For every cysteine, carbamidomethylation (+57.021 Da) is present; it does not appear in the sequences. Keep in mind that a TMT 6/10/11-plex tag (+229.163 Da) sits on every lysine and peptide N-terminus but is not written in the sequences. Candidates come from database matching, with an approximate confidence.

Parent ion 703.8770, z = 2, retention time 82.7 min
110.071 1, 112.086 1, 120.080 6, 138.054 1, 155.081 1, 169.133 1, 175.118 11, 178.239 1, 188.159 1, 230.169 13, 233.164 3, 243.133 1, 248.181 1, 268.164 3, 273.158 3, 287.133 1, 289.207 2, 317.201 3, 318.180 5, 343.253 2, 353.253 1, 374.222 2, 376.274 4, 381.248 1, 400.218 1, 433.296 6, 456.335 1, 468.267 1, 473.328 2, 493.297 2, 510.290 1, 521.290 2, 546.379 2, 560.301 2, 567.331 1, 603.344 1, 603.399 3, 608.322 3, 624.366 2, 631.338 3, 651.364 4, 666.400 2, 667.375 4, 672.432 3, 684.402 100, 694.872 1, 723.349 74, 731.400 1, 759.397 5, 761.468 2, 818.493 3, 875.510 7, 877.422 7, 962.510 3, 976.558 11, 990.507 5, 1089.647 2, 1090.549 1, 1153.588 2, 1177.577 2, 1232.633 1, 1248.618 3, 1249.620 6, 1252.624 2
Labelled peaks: 684.402 is y6, 723.349 is b5, 230.169 is intact tag, 175.118 is y1, 877.422 is b7, 120.080 is Imm-F, 990.507 is b8, 667.375 is y6-NH3, 317.201 is b1, 608.322 is b4, 268.164 is PGL internal, 962.510 is a8, 521.290 is b3, 289.207 is a1, 493.297 is a3, 374.222 is b2, 381.248 is PGLL internal, 155.081 is PG internal, 287.133 is y2-NH3, 510.290 is PGLLE internal, 1090.549 is y10, 400.218 is y7^2, 243.133 is LE internal, 1232.633 is b10, 694.872 is parent-H2O^2, 112.086 is Imm-R-NH3
Top hit: SGFSDPGLLER
Probability correct: 99%
Mods: only the fixed ones; Error: -0.7 ppm; Intensity explained: 70%; Bond coverage: 8 of 10; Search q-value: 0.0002; Source protein: Deoxynucleoside triphosphate triphosphohydrolase SAMHD1 (SAMHD1, A0ABI8AJ15); Stretches of unproven order: P6-G7, L9-E10

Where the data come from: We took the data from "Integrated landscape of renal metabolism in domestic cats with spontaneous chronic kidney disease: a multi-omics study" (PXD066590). The sample originates from Felis catus. Conditions of this sample: material: kidney cortex. Peptides were generated by digestion with trypsin. Spectra were acquired on Orbitrap Fusion Lumos.